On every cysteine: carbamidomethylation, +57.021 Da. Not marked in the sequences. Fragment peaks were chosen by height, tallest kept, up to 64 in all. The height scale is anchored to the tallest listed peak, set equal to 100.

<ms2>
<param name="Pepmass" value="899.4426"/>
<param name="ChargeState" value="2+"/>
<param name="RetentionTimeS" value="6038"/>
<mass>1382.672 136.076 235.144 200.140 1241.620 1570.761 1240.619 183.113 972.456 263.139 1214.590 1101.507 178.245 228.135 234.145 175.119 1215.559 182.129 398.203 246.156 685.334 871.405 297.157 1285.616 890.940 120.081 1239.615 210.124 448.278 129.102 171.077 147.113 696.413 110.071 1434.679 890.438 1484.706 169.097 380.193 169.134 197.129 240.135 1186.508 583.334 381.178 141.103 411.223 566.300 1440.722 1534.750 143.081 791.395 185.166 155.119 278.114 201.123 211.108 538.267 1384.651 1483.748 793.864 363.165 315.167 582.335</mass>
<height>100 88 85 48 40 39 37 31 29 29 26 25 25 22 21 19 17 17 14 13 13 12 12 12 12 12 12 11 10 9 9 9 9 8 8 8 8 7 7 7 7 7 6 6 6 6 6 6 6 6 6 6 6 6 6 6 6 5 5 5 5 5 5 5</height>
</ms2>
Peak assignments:
175.119: y1+
246.156: y2+
538.267: y4+
685.334: y5+
871.405: y6+
972.456: y7+
1101.507: y8+
1214.590: y9+
1285.616: y10+
1382.672: y11+
1483.748: y12+
1570.761: y13+
228.135: b2+
315.167: b3+
210.124: b2-H2O+
211.108: b2-NH3+
297.157: b3-H2O+
398.203: b4-H2O+
566.300: b6-H2O+
1534.750: b13-H2O+
200.140: a2+
890.438: precursor-H2O++
890.940: precursor-NH3++
141.103: internal-PA-CO
169.097: internal-PA
411.223: internal-PALE
120.081: immonium F
136.076: immonium Y
Matches:
* QVSTPALETWFYEAR: 99%
Monoisotopic mass: 1796.8733 Da
Error: -1.5 ppm
Bonds covered: 12 of 14
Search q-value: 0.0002
Neutral mass: 1796.871 Da
Stretches of unproven order: Q1-V2, Y12-E13

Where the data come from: Sample source (organism): Moorella thermoacetica ATCC 39073. The sample: strain: ATCC 39073. The digest was prepared with trypsin. Mass spectrometer Orbitrap Fusion Lumos, fragmentation HCD.